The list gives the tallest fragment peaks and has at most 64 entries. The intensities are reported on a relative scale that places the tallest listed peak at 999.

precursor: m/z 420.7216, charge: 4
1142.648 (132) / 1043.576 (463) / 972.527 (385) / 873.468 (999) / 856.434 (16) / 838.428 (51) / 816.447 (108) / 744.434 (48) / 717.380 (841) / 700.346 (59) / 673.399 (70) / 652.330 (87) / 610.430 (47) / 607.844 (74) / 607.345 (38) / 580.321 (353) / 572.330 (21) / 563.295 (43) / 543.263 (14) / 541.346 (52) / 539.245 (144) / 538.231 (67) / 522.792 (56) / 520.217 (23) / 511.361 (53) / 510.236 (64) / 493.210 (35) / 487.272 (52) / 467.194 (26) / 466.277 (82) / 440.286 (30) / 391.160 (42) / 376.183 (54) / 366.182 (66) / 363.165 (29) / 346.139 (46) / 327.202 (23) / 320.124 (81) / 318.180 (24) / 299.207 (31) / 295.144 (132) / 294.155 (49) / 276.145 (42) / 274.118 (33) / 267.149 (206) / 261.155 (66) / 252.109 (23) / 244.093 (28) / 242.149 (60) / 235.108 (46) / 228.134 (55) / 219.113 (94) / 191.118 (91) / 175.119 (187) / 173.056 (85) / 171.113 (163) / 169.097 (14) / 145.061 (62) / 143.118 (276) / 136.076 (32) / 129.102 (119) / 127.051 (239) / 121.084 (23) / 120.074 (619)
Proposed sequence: GDFFAVAVGVHNYKR
Confidence: 0.99
Chemical formula: C78H114N22O20 | Mass error: -0.4 ppm | Cleavages seen: 11 of 14 | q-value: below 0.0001 | Stretches of unproven order: G1-D2, A7-V8, Y13-K14
Peak labels: 175.119 -> y1, 466.277 -> y3, 580.321 -> y4, 717.380 -> y5, 816.447 -> y6, 873.468 -> y7, 1043.576 -> y9, 1142.648 -> y10, 607.345 -> y11++, 173.056 -> b2, 320.124 -> b3, 467.194 -> b4, 538.231 -> b5, 563.295 -> y4-NH3, 700.346 -> y5-NH3, 520.217 -> b5-H2O, 145.061 -> a2, 510.236 -> a5, 143.118 -> internal AV-CO, 171.113 -> internal AV, 191.118 -> internal FA-CO, 219.113 -> internal FA, 228.134 -> internal AVG, 242.149 -> internal AVA, 252.109 -> internal HN, 267.149 -> internal FF-CO, 294.155 -> internal GVH, 295.144 -> internal FF, 318.180 -> internal FAV, 327.202 -> internal VAVG, 366.182 -> internal FFA, 136.076 -> imm. Y
Apparently also in the isolation window: VKVLAVLYDGGK, 3+, precursor 421.25. Ions: 261.155 -> y3, 376.183 -> y4, 511.361 -> b5, 539.245 -> y5, 610.430 -> b6, 652.330 -> y6

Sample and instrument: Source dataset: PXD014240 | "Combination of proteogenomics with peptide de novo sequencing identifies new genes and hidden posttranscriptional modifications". Sample organism: Sordaria macrospora. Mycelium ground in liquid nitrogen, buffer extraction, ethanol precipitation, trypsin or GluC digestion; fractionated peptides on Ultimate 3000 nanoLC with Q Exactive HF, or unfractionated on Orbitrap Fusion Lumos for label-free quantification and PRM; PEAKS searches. Experimental condition: strain: R19027 (wild type); genotype: wild type; genome: PRJNA391581; material: mycelium; time: 7 days; medium: BMM liquid medium; method: trypsin digestion, pH 8. Digestion was done with trypsin.